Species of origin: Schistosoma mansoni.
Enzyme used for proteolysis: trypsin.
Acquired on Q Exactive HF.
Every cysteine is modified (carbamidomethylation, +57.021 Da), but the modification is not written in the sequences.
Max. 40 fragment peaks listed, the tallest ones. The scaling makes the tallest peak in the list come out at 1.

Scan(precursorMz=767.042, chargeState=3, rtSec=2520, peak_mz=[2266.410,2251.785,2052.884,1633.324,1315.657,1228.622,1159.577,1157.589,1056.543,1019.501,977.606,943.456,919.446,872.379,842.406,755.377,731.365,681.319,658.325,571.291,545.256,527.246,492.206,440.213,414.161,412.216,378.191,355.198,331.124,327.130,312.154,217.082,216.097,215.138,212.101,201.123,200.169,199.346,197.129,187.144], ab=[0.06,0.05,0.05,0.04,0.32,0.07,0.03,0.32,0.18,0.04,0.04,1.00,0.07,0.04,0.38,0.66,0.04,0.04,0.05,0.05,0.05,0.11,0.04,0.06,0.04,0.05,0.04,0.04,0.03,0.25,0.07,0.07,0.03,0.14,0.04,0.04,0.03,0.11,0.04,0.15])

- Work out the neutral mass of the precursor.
  In daltons, 2298.104, from (m/z − 1.00728) × 3.

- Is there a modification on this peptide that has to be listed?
  None.

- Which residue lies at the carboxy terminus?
  Arginine, i.e. R.

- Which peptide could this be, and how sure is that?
  LTDTNPNDLSATITSPSGHTTR [99%]

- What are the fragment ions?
    943.456 y9
  755.377 y7
  842.406 y8
  1315.657 y13
  1157.589 y11
  327.130 internal PND
  1056.543 y10
  187.144 a2
  215.138 b2
  527.246 b5-H2O
  312.154 b3-H2O
  217.082 internal TD
  1228.622 y12
  440.213 internal PNDL
  545.256 b5
  571.291 y5
  658.325 y6
  378.191 y7^2
  212.101 internal NP
  201.123 internal LS
  197.129 b2-H2O
  331.124 internal DTN
  216.097 internal TN

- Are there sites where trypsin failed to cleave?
  No site was missed.

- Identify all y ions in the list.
  y5, y6, y7, y8, y9, y10, y11, y12 and y13.